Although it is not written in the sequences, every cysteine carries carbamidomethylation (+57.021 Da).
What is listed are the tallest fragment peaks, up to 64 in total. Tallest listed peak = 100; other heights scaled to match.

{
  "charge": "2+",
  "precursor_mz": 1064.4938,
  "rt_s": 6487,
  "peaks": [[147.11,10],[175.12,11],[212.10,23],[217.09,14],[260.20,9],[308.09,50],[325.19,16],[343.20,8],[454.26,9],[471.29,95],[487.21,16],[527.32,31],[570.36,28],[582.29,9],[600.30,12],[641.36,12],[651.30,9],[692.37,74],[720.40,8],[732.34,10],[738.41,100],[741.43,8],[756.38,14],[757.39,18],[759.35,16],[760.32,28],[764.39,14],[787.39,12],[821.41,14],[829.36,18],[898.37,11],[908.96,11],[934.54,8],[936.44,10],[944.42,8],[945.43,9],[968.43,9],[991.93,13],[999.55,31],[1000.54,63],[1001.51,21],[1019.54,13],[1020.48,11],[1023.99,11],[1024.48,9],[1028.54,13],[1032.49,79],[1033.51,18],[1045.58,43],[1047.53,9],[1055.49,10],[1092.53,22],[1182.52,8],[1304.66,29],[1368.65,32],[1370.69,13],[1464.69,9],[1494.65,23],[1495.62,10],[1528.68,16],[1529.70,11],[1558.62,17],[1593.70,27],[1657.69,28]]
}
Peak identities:
147.11,y1+
260.20,y2+
471.29,y4+
570.36,y5+
1368.65,y12+
1528.68,y13+
487.21,b4+
600.30,b5+
760.32,b6+
944.42,b8+
1182.52,b10+
1558.62,b13+
1657.69,b14+
829.36,b14++
454.26,y4-NH3+
1304.66,y12-CH4SO+
1464.69,y13-CH4SO+
991.93,y17-NH3++
582.29,b5-H2O+
1032.49,p-CH4SO++
1055.49,p-H2O++
325.19,int. PNI
945.43,b8+ isotope
Peptide candidates: {"KNEDICPSTHNM(ox)DVPNIK": "99%"}
PTMs: oxidation on M12; Precursor mass error: +0.3 ppm; Matched intensity: 38%; Observed mass: 2126.973 Da; Stretches of unproven order: K1-D4, P7-S8, T9-H10, N11-D13, P15-N16

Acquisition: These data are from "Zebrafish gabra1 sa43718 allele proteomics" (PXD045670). The sample was taken from Danio rerio. Experimental condition: material: whole brain homogenate. Proteins were digested with trypsin. The peptides were measured on Q Exactive.